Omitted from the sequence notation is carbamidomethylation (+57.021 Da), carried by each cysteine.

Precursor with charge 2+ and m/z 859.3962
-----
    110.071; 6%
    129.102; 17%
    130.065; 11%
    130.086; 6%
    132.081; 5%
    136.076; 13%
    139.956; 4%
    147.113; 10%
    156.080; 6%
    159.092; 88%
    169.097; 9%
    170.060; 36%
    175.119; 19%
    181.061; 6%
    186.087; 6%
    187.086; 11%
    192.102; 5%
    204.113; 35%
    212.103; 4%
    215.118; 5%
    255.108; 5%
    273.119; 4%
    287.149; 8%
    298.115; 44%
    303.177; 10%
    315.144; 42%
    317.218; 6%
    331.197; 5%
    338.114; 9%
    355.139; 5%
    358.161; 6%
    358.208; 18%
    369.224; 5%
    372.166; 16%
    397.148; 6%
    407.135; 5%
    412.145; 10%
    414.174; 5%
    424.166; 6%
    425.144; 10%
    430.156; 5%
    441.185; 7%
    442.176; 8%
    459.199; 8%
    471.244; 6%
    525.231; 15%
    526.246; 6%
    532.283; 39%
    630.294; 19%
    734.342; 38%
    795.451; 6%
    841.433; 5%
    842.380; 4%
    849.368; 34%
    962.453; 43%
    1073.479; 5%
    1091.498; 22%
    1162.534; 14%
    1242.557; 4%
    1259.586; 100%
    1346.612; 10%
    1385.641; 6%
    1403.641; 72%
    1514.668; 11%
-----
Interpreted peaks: y1 at 175.119, y3 at 303.177, y5 at 532.283, y7 at 734.342, y8 at 849.368, y9 at 962.453, y10 at 1091.498, y11 at 1162.534, y12 at 1259.586, y12++ at 630.294, y13 at 1346.612, y14 at 1403.641, b2 at 315.144, b3 at 372.166, b4 at 459.199, y10-H2O at 1073.479, y12-NH3 at 1242.557, y15-NH3 at 1514.668, b2-NH3 at 298.115, b3-NH3 at 355.139, b4-H2O at 441.185, b4-NH3 at 442.176, a2 at 287.149, internal PA at 169.097, internal QG at 186.087, internal QGS-H2O at 255.108, internal QGS at 273.119, internal ELD at 358.161, imm(W) at 159.092
Best hit: WQGSPAELDSDTQGAR (prob. 0.99)
Calculated monoisotopic mass: 1716.7703 Da
Precursor error: +4.4 ppm
Explained intensity: 69%
Bonds covered: 11 of 15
Source protein: Rho GTPase-activating protein 6 (ARHGAP6, O43182)
Residues the ladder does not order: W1-Q2, S10-D11, T12-Q13, G14-A15

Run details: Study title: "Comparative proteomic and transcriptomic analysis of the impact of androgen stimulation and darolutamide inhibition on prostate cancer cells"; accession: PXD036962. The sample under study is from Homo sapiens. Sample details: strain: VCaP; material: prostate cancer cell line. Proteolysis was carried out with trypsin. These are HCD spectra acquired on Q Exactive Plus.